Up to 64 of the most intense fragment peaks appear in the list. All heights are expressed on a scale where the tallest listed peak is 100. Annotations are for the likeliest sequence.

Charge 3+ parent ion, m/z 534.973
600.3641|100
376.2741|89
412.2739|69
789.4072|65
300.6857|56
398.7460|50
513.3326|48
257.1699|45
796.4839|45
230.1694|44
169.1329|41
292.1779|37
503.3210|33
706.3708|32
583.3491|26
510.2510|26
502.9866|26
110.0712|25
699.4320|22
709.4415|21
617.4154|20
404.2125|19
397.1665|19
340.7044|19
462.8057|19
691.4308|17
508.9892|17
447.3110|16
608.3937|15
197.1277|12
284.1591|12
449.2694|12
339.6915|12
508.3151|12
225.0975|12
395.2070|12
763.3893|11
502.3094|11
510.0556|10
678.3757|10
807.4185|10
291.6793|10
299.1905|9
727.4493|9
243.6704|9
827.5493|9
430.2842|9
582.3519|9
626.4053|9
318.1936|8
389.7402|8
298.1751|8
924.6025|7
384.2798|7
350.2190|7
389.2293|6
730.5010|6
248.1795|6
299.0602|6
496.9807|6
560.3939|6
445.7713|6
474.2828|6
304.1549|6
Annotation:
376.2741,y(1) +K(tmt)
513.3326,y(2) +H
257.1699,y(2)^2
600.3641,y(3) +S
300.6857,y(3)^2
699.4320,y(4) +V
350.2190,y(4)^2
796.4839,y(5) +P
398.7460,y(5)^2
449.2694,y(6)^2 +T
397.1665,b(1) +(tmt)-S(ph)
510.2510,b(2) +L
706.3708,b(4) +PV
807.4185,b(5) +T
582.3519,y(3)-H2O
291.6793,y(3)-H2O^2
389.7402,y(5)-H2O^2
412.2739,b(2)-H3PO4
608.3937,b(4)-H3PO4
709.4415,b(5)-H3PO4
789.4072,b(5)-H2O
678.3757,a(4)
502.3094,precursor-H3PO4^3
169.1329,int PV-CO
197.1277,int PV
225.0975,int SH
284.1591,int PVS
298.1751,int PVT
110.0712,immonium H
230.1694,tag ion
Peptide: (tmt)-S(ph)LPVTPVSHK(tmt)
Posterior probability: 99%
PTMs: a TMT 6/10/11-plex tag on the N-terminus, phosphorylation on S1 and a TMT 6/10/11-plex tag on K10; Formula: C64[13C]8H122N15[15N]2O21P; Calculated monoisotopic mass: 1601.8948 Da; Bonds covered: 8 of 9; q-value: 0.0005; Protein match: AMP deaminase (ampd2a, A0A8M1REB8); Location: 45-54; Protein's organism: Danio rerio; Residues the ladder does not order: P3-V4

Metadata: The sample material stems from Danio rerio. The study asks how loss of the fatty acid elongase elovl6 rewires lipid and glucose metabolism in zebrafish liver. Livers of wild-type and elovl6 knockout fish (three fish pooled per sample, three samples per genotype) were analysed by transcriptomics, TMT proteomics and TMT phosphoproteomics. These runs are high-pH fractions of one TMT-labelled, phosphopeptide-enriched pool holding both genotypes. Experimental condition: material: liver; extract: IMAC phosphopeptide enrichment; tmt mix: wild type and elovl6 knockout livers. Digestion: trypsin. Setup: Q Exactive Plus, HCD.